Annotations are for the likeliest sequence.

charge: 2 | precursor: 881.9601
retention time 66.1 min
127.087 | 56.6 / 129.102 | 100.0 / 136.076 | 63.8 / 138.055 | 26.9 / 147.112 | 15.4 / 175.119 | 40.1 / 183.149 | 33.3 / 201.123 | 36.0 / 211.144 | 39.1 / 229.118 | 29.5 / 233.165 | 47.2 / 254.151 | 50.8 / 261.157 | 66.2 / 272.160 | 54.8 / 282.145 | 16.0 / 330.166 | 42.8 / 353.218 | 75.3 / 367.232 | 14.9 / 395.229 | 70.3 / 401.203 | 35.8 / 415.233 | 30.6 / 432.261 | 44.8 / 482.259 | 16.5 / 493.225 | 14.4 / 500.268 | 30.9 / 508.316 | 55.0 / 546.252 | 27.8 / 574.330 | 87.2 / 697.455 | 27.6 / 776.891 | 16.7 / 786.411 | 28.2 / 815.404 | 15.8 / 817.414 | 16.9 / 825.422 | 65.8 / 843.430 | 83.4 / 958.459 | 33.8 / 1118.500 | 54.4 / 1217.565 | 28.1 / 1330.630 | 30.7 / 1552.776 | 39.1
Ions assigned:
129.102  y(1)-H2O+
136.076  Y immonium
147.112  y(1)+
183.149  a(2)+
211.144  b(2)+
261.157  y(2)+
776.891  y(12)++
825.422  y(13)++
1552.776  y(12)+
Suggested sequence: IPPYYYIHVLDQNK
Confidence in the match: 90%
Elemental formula: C85H123N19O22
Calculated mass: 1761.9090 Da
Error: -1.9 ppm
Explained intensity: 26%
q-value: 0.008
Protein: Major vault protein (DPMN_006608, A0A9D4MVN2)
Residues whose order the peaks leave open: P3-Q12

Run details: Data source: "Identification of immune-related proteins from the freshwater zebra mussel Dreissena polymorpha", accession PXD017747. This sample is of Dreissena polymorpha origin. Protease used: trypsin. Instrument | Q Exactive HF.